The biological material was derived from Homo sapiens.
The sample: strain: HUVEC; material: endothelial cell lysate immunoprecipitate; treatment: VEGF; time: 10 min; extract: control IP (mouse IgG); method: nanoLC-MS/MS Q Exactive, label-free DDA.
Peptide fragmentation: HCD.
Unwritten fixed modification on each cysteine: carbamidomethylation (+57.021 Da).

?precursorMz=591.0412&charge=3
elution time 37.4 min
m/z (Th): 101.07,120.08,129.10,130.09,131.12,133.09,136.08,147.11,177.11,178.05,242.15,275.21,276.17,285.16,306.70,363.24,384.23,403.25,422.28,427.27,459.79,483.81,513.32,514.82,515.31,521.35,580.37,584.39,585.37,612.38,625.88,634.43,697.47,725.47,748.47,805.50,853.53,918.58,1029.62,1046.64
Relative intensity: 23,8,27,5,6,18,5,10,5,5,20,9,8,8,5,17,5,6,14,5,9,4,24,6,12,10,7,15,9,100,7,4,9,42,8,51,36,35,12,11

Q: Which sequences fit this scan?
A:
  RVISGVLQLGNIVFKK: 99%

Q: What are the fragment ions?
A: {"101.07": "immonium Q", "120.08": "immonium F", "129.10": "y1-H2O", "130.09": "y1-NH3", "147.11": "y1", "242.15": "int(LQ)", "275.21": "y2", "276.17": "int(FK)", "285.16": "int(LGN)", "306.70": "b6++", "363.24": "b7++", "384.23": "int(GNIV)", "403.25": "y7++", "422.28": "y3", "427.27": "b8++", "459.79": "y8++", "483.81": "b9++", "513.32": "b5", "515.31": "y9-NH3++", "521.35": "y4", "580.37": "y10++", "584.39": "a6", "585.37": "prec-NH3+++", "612.38": "b6", "625.88": "b12++", "634.43": "y5", "697.47": "a7", "725.47": "b7", "748.47": "y6", "805.50": "y7", "853.53": "b8", "918.58": "y8", "1029.62": "y9-NH3", "1046.64": "y9"}